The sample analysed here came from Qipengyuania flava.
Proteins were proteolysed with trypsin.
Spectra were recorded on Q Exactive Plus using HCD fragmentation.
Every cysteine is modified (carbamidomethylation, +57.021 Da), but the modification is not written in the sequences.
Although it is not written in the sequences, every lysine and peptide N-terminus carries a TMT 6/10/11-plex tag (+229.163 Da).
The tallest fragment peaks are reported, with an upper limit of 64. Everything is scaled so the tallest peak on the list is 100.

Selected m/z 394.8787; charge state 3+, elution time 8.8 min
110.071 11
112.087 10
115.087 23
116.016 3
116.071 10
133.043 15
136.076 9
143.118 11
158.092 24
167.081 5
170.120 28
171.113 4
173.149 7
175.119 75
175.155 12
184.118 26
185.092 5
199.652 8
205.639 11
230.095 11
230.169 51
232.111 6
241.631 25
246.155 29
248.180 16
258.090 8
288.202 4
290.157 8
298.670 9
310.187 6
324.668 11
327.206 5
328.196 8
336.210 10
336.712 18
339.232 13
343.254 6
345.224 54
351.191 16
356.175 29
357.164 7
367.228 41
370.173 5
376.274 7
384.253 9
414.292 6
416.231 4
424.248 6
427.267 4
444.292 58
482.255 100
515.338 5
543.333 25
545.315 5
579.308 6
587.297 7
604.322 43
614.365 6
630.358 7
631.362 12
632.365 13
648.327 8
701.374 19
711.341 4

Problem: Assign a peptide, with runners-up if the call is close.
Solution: HDPCVGIR - 0.99

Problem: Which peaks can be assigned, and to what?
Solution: 110.071 -> immonium H | 112.087 -> immonium R-NH3 | 133.043 -> immonium C(cam) | 143.118 -> GI-CO internal | 158.092 -> y1-NH3 | 171.113 -> GI internal | 175.119 -> y1 | 184.118 -> b1 2+ | 230.095 -> PC-CO internal | 230.169 -> tag ion | 241.631 -> b2 2+ | 258.090 -> PC internal | 288.202 -> y2 | 290.157 -> b3 2+ | 328.196 -> y3-NH3 | 339.232 -> a1 | 345.224 -> y3 | 351.191 -> y6 2+ | 367.228 -> b1 | 370.173 -> b4 2+ | 427.267 -> y4-NH3 | 444.292 -> y4 | 482.255 -> b2 | 579.308 -> b3 | 587.297 -> y5-NH3 | 604.322 -> y5 | 701.374 -> y6

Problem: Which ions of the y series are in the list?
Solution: y1, y2, y3, y4, y5 and y6.

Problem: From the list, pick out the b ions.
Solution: b1, b2, b3 and b4.